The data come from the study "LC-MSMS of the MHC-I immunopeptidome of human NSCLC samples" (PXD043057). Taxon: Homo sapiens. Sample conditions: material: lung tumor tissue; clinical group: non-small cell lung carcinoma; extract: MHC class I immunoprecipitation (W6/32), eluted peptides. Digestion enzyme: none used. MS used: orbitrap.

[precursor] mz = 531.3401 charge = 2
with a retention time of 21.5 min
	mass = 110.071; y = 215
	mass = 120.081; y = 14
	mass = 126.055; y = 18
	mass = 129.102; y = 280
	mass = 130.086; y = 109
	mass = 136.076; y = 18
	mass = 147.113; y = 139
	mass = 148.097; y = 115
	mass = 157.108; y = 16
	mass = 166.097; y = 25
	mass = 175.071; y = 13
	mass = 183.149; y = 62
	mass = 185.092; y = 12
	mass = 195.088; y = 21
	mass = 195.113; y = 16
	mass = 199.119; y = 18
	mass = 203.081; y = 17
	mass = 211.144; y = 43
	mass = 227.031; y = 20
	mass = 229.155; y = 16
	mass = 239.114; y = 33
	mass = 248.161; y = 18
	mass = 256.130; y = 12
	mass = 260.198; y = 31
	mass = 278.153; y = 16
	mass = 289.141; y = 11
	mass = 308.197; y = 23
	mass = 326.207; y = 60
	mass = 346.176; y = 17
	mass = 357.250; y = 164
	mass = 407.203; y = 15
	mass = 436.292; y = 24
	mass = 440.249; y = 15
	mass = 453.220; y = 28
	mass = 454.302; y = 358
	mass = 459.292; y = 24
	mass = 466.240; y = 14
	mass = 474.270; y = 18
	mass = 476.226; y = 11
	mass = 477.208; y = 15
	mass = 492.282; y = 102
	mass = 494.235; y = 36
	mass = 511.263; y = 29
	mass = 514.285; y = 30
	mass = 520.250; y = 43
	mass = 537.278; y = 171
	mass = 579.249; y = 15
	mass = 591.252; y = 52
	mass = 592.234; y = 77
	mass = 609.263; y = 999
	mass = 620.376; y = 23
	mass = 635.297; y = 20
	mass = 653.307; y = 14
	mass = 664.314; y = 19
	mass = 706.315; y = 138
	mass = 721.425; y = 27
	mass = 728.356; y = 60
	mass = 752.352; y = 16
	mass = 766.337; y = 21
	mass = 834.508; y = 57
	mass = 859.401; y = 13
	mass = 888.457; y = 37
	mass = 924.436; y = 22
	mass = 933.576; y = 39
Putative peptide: KVITKPFTK
Conf.: strong
Calculated monoisotopic mass: 1060.6645 Da
Precursor error: +1.1 ppm
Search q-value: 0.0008
Protein match: Sodium-dependent phosphate transport protein 2B (SLC34A2, O95436)
Organism: Homo sapiens
Observed mass: 1060.666 Da
Fragment ions:
	mass = 110.071; y = 215; label = ?
	mass = 120.081; y = 14; label = F immonium
	mass = 126.055; y = 18; label = ?
	mass = 129.102; y = 280; label = y1-18
	mass = 130.086; y = 109; label = y1-17
	mass = 136.076; y = 18; label = ?
	mass = 147.113; y = 139; label = y1
	mass = 148.097; y = 115; label = ?
	mass = 157.108; y = 16; label = ?
	mass = 166.097; y = 25; label = ?
	mass = 175.071; y = 13; label = ?
	mass = 183.149; y = 62; label = ?
	mass = 185.092; y = 12; label = ?
	mass = 195.088; y = 21; label = ?
	mass = 195.113; y = 16; label = ?
	mass = 199.119; y = 18; label = ?
	mass = 203.081; y = 17; label = ?
	mass = 211.144; y = 43; label = b2-17
	mass = 227.031; y = 20; label = ?
	mass = 229.155; y = 16; label = ?
	mass = 239.114; y = 33; label = ?
	mass = 248.161; y = 18; label = y2
	mass = 256.130; y = 12; label = ?
	mass = 260.198; y = 31; label = ?
	mass = 278.153; y = 16; label = ?
	mass = 289.141; y = 11; label = ?
	mass = 308.197; y = 23; label = ?
	mass = 326.207; y = 60; label = ?
	mass = 346.176; y = 17; label = ?
	mass = 357.250; y = 164; label = ?
	mass = 407.203; y = 15; label = ?
	mass = 436.292; y = 24; label = ?
	mass = 440.249; y = 15; label = ?
	mass = 453.220; y = 28; label = ?
	mass = 454.302; y = 358; label = ?
	mass = 459.292; y = 24; label = ?
	mass = 466.240; y = 14; label = ?
	mass = 474.270; y = 18; label = y4-18
	mass = 476.226; y = 11; label = ?
	mass = 477.208; y = 15; label = ?
	mass = 492.282; y = 102; label = y4
	mass = 494.235; y = 36; label = ?
	mass = 511.263; y = 29; label = ?
	mass = 514.285; y = 30; label = ?
	mass = 520.250; y = 43; label = ?
	mass = 537.278; y = 171; label = ?
	mass = 579.249; y = 15; label = ?
	mass = 591.252; y = 52; label = ?
	mass = 592.234; y = 77; label = ?
	mass = 609.263; y = 999; label = ?
	mass = 620.376; y = 23; label = y5
	mass = 635.297; y = 20; label = ?
	mass = 653.307; y = 14; label = ?
	mass = 664.314; y = 19; label = ?
	mass = 706.315; y = 138; label = ?
	mass = 721.425; y = 27; label = y6
	mass = 728.356; y = 60; label = ?
	mass = 752.352; y = 16; label = ?
	mass = 766.337; y = 21; label = ?
	mass = 834.508; y = 57; label = y7
	mass = 859.401; y = 13; label = ?
	mass = 888.457; y = 37; label = ?
	mass = 924.436; y = 22; label = ?
	mass = 933.576; y = 39; label = y8
Further peaks fit a co-eluting peptide: RSYSDPPLK, charge 2, m/z 531.78; its peaks: 260.198: y2, 357.250: y3, 407.203: b3, 454.302: y4, 494.235: b4, 609.263: b5, 706.315: b6